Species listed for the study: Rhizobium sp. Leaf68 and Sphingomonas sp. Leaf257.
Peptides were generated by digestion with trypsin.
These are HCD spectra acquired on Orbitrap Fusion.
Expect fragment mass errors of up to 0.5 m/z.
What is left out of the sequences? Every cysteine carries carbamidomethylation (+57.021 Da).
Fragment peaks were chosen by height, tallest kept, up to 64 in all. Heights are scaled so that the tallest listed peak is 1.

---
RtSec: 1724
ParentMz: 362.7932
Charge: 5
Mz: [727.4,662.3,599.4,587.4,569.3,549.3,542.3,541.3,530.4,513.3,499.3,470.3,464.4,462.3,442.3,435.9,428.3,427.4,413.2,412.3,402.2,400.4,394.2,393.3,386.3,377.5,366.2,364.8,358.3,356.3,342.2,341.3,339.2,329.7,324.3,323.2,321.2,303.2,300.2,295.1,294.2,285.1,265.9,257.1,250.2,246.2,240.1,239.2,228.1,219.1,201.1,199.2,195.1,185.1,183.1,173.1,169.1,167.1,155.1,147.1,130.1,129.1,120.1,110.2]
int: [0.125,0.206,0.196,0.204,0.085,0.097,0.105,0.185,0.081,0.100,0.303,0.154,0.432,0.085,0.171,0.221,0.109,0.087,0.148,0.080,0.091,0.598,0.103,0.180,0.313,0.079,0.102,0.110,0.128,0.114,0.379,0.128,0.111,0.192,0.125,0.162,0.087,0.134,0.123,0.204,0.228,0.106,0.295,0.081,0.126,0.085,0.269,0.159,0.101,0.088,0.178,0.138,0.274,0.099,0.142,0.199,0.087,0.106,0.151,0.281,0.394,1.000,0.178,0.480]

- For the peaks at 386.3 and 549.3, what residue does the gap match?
  The gap amounts to 163.0; the matching residue is tyrosine (Y) at residue mass 163.1.

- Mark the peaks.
  147.1: y1+ +K, 246.2: y2+ +V, 393.3: y3+ +F, 530.4: y4+ +H, 587.4: y5+ +G, 442.3: y9++, 201.1: b2+ +AE, 386.3: b4+ +KG, 549.3: b5+ +Y, 662.3: b6+ +I, 400.4: b7++ +H, 435.9: b8++ +A, 464.4: b9++ +G, 342.2: b10+++ +P, 129.1: y1-H2O+, 228.1: y2-H2O+, 569.3: y5-H2O+, 183.1: b2-H2O+, 173.1: a2+, 358.3: a4+ or y7++, 110.2: immonium H, 120.1: immonium F

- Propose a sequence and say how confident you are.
  AEKGYIHAGPAGAGHFVK, probability 0.99